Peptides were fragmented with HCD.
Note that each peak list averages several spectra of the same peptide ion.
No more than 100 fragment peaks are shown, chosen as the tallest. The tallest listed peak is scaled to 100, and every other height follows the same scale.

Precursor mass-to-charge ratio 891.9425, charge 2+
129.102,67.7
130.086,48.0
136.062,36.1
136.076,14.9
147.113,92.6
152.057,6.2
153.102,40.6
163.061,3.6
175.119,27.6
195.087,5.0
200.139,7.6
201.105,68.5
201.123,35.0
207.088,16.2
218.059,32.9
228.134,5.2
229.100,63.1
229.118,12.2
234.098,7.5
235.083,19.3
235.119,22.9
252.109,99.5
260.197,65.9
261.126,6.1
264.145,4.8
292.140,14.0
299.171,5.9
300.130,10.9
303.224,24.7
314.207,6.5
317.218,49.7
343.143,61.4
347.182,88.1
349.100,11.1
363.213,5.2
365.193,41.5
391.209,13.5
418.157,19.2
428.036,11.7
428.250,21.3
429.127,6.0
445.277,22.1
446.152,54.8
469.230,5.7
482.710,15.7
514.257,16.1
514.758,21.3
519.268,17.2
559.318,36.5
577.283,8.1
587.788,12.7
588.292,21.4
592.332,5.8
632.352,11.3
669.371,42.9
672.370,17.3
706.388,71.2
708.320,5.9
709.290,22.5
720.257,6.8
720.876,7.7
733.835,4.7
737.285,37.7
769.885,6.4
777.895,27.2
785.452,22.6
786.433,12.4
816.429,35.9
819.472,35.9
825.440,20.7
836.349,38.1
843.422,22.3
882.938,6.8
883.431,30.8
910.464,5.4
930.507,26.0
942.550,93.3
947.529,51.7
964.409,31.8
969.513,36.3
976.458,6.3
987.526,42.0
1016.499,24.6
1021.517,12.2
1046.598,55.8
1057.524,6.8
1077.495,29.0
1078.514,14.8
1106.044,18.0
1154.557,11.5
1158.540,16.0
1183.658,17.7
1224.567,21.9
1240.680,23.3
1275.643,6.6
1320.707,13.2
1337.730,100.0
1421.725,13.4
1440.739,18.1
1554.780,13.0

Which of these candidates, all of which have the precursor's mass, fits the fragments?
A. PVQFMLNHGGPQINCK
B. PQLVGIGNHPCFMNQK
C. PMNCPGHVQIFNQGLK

Selected: C, PMNCPGHVQIFNQGLK. b and y ions matched to peaks: 3 for A, 2 for B and 29 for C.

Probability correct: 99%
Peak assignments:
129.102 → y1-H2O
130.086 → y1-NH3
147.113 → y1
195.087 → internal-GH
200.139 → internal-VQ-CO
201.105 → a2
218.059 → internal-NC
228.134 → internal-VQ
229.100 → b2
260.197 → y2
292.140 → internal-PGH
299.171 → internal-QGL
300.130 → internal-NQG
317.218 → y3
343.143 → b3
349.100 → internal-MNC
365.193 → internal-HVQ
391.209 → internal-PGHV
418.157 → a4
428.250 → y4-NH3
429.127 → b4-NH3
445.277 → y4
446.152 → b4
482.710 → b9^2
519.268 → internal-PGHVQ
559.318 → y5
592.332 → y10^2
632.352 → internal-PGHVQI
669.371 → y12^2
706.388 → y6
709.290 → a7
720.257 → b7-NH3
720.876 → y13^2
733.835 → b13^2
737.285 → b7
777.895 → y14^2
819.472 → y7
836.349 → b8
843.422 → y15^2
882.938 → precursor-H2O^2
883.431 → precursor-NH3^2
930.507 → y8-NH3
947.529 → y8
964.409 → b9
1046.598 → y9
1077.495 → b10
1078.514 → b10 isotope
1183.658 → y10
1224.567 → b11
1240.680 → y11
1320.707 → y12-NH3
1337.730 → y12
1440.739 → y13
1554.780 → y14